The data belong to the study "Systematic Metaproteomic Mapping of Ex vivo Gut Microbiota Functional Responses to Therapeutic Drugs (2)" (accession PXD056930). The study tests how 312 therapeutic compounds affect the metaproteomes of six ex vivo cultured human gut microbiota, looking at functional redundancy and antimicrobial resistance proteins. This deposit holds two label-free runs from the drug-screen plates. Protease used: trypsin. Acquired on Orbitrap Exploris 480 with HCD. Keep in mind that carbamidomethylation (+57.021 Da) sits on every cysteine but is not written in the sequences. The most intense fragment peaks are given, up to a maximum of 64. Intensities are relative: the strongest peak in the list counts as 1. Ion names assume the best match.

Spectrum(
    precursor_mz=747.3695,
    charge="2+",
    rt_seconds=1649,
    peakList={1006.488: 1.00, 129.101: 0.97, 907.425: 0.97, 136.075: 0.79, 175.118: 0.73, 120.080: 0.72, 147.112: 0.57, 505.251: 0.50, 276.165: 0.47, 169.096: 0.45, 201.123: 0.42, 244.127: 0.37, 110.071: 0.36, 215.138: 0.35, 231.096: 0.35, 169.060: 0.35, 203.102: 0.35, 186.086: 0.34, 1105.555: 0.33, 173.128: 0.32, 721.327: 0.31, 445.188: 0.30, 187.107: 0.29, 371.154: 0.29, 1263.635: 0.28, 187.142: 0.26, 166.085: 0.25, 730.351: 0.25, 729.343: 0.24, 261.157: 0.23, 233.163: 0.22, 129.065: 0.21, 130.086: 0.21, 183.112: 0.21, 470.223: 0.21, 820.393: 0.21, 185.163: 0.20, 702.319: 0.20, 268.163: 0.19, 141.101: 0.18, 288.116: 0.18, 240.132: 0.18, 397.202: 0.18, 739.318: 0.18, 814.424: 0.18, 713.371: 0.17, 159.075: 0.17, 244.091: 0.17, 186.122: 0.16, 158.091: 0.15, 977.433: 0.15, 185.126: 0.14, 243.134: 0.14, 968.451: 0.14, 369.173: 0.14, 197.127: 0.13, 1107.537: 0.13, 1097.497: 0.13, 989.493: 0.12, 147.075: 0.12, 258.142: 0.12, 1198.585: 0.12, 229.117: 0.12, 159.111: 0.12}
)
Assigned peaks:
175.118  y1 +R
505.251  y4 +GIC
721.327  y6 +TD
820.393  y7 +V
907.425  y8 +S
1006.488  y9 +V
1105.555  y10 +V
1263.635  y12 +GT
231.096  b2 +TQ[Deamidated]
288.116  b3 +G
158.091  y1-NH3
371.154  b4-H2O
470.223  b5-H2O
203.102  a2
240.132  internal GTV-H2O
258.142  internal GTV
Best match: TQ[Deamidated]GTVVSVTDGICR, 0.98
Mods: deamidation on Q2; Chemical formula: C60H104N18O24S; Theoretical neutral mass: 1492.7192 Da; Intensity explained: 32%; Backbone bonds with an ion: 9 of 13; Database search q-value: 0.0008; Neutral mass: 1492.724 Da; Residues the ladder does not order: T1-Q2, T9-D10, G11-C13